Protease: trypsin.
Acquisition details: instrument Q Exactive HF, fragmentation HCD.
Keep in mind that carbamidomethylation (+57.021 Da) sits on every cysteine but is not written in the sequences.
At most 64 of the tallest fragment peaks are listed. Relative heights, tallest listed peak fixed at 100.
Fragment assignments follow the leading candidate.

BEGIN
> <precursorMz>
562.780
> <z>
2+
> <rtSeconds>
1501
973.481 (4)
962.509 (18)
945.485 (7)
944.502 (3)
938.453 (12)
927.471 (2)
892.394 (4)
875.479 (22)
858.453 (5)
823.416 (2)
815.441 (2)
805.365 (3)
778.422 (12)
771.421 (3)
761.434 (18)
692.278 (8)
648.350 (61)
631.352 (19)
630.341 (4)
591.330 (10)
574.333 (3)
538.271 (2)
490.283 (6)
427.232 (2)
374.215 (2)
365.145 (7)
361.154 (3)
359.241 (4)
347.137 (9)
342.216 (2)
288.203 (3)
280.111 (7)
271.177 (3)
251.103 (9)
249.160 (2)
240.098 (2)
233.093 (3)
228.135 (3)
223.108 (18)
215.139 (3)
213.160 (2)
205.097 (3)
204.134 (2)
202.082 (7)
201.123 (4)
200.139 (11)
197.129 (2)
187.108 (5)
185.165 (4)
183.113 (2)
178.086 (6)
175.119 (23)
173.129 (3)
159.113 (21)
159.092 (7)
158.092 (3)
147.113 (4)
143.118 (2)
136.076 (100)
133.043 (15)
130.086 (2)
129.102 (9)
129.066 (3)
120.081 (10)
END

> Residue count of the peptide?
A total of 10 residues.

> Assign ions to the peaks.
175.12: y1+, 374.22: y3+, 574.33: y5+, 631.35: y6+, 778.42: y7+, 938.45: y8+, 187.11: b2+, 347.14: b3+, 158.09: y1-NH3+, 159.11: a2+, 120.08: immonium F, 133.04: immonium C(cam)

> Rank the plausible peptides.
SVCFGSLAQR - 0.99

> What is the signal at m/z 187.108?
m/z 187.108 is due to b2+, that is, the first 2 residues (SV), charge 1+.

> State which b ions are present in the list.
b2 and b3.

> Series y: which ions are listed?
y1, y3, y5, y6, y7 and y8.

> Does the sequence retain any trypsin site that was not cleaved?
Count: 0.